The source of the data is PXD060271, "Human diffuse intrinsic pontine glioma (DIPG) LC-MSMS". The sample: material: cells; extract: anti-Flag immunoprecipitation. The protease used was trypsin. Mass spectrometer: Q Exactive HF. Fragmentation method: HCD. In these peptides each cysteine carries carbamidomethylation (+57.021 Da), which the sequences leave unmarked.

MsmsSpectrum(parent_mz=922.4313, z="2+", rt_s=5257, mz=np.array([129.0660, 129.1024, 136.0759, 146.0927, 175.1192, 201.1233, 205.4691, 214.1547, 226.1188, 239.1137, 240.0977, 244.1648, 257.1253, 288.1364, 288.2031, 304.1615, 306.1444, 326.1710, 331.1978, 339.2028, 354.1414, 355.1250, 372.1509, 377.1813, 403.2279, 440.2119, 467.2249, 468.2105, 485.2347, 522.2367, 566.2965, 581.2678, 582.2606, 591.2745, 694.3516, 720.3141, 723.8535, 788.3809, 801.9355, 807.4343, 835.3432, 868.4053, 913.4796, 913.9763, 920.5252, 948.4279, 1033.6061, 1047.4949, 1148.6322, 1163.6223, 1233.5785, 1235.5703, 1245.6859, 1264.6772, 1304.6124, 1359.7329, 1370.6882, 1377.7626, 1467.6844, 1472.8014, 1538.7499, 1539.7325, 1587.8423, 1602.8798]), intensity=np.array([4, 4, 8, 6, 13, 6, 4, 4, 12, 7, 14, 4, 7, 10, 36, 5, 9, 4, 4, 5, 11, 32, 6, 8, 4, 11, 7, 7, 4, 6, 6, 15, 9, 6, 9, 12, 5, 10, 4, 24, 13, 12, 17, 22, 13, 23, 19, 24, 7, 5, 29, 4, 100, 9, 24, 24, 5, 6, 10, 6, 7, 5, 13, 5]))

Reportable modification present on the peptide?
None.

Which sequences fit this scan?
1. ASFAYAWVLDETGEER, almost certain

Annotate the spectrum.
175.1192 is y1, 304.1615 is y2, 591.2745 is y5, 720.3141 is y6, 835.3432 is y7, 948.4279 is y8, 1047.4949 is y9, 1233.5785 is y10, 1304.6124 is y11, 1467.6844 is y12, 306.1444 is b3, 377.1813 is b4, 288.1364 is b3-H2O, 522.2367 is b5-H2O, 1235.5703 is b11-H2O, 136.0759 is imm(Y)

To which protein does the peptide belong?
HBS1-like protein (HBS1L, Q9Y450), residues 305 to 320.